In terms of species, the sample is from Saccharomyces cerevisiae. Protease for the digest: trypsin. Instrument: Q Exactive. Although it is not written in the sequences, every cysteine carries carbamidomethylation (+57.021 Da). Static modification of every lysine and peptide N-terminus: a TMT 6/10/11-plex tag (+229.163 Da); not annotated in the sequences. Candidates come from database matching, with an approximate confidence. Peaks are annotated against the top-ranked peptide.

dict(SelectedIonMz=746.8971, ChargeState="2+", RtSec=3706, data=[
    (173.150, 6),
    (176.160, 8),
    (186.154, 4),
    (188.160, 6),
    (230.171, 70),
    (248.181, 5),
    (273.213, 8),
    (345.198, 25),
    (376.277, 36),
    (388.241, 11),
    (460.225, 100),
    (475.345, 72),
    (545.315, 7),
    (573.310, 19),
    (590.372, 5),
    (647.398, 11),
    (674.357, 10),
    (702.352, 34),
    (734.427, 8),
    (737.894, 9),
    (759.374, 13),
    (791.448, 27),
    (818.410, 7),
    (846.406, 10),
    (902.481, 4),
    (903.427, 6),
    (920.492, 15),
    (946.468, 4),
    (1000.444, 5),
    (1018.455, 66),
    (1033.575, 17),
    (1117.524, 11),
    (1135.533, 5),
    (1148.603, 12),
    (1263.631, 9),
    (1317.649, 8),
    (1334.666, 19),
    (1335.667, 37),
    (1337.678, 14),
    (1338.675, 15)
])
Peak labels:
y1	376.28
y2	475.35
y3	590.37
y4	647.40
y5	734.43
y6	791.45
y7	920.49
y8	1033.58
y9	1148.60
b1	345.20
b2	460.23
b3	573.31
b4	702.35
b5	759.37
b6	846.41
b7	903.43
b8	1018.46
b9	1117.52
y7-H2O	902.48
b8-H2O	1000.44
a3	545.32
a4	674.36
a6	818.41
precursor-H2O++	737.89
cleaved tag	230.17
ID: DDIEGSGDVK
Match probability: 0.99
PTMs: only the fixed ones | Chemical formula: C57[13C]8H107N13[15N]2O24 | Backbone bonds with an ion: 9 of 9 | Organism: Saccharomyces cerevisiae